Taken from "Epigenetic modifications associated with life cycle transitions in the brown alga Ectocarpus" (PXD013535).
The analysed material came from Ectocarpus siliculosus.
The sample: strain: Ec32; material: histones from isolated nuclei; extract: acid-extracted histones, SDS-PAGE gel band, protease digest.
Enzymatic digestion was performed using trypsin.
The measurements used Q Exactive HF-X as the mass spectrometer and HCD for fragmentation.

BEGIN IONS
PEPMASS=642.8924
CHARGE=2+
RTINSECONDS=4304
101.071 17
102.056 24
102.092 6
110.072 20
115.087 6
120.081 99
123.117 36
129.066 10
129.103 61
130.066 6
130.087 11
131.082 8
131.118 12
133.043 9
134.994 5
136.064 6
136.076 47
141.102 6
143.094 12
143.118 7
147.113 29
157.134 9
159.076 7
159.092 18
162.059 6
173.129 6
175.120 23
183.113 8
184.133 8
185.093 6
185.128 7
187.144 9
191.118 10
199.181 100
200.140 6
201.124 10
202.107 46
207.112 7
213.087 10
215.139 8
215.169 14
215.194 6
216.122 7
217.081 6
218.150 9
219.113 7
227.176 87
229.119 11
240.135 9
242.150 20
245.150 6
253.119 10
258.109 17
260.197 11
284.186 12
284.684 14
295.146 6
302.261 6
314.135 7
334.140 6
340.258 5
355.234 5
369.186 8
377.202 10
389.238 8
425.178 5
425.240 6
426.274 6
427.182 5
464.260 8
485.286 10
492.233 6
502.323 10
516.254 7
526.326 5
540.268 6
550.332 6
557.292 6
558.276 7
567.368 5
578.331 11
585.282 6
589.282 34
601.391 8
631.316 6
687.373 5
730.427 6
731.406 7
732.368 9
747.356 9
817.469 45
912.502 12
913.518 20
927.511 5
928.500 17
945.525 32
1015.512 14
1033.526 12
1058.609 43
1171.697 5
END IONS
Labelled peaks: 147.113: y1, 260.197: y2, 389.238: y3, 502.323: y4, 601.391: y5, 817.469: y7, 945.525: y8, 1058.609: y9, 1171.697: y10, 227.176: b2, 340.258: b3, 129.103: y1-18, 130.087: y1-17, 927.511: y8-18, 928.500: y8-17, 464.260: y8-18^2, 199.181: a2, 355.234: internal LLQ, 101.071: imm. Q, 102.056: imm. E
Sequences that fit:
#1 ILLQSEVLELK, probability 99%
PTMs: none
Monoisotopic mass: 1283.7701 Da
Matched intensity: 37%
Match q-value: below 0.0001
Precursor neutral mass: 1283.770 Da
Order not fixed by the main ion series: S5-E6